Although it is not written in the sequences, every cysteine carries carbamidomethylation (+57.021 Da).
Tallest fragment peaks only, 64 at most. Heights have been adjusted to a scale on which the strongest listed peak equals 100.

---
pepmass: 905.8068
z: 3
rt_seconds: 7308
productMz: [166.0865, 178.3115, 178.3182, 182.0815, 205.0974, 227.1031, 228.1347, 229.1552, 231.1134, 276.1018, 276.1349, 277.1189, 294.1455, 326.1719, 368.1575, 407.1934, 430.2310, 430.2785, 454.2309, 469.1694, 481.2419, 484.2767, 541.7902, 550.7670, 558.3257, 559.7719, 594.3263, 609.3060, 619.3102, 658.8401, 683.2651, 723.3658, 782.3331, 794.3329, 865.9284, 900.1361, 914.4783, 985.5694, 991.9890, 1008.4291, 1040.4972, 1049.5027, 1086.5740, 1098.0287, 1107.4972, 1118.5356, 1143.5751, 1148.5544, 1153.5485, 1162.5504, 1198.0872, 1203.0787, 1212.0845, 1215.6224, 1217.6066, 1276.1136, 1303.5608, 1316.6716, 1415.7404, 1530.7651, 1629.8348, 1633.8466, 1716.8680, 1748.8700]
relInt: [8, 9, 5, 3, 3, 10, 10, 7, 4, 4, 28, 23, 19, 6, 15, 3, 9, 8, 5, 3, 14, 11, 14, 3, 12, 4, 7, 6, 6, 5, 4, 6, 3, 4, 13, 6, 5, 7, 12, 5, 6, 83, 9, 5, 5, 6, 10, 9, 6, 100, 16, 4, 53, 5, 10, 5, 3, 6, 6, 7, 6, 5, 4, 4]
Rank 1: IRGGRVVNDDFSEVADVLVEDGVVR
Confidence in the match: 90%
Molecular formula: C116H191N35O40
Mass error: -0.1 ppm
Matched intensity: 14%
Cleavages seen: 6 of 24
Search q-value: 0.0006
Measured neutral mass: 2714.399 Da
Stretches of unproven order: I1-D9, F11-S12, V14-D16, V17-D21, G22-R25
Fragment ions: {"541.7902": "b10++", "865.9284": "b16++", "484.2767": "b9++", "1143.5751": "b21++", "430.2785": "y4+", "985.5694": "y9+", "723.3658": "b13++", "900.1361": "precursor-NH3+++", "1316.6716": "b12+", "658.8401": "b12++", "1633.8466": "y15+", "1748.8700": "y16+"}

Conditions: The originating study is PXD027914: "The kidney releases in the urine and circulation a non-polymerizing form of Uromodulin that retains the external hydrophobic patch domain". The analysed material came from Homo sapiens. Conditions of this sample: method: Orbitrap Fusion Lumos, chymotrypsin digest, EThcD. Protein digestion was performed with chymotrypsin. Dissociation method: HCD.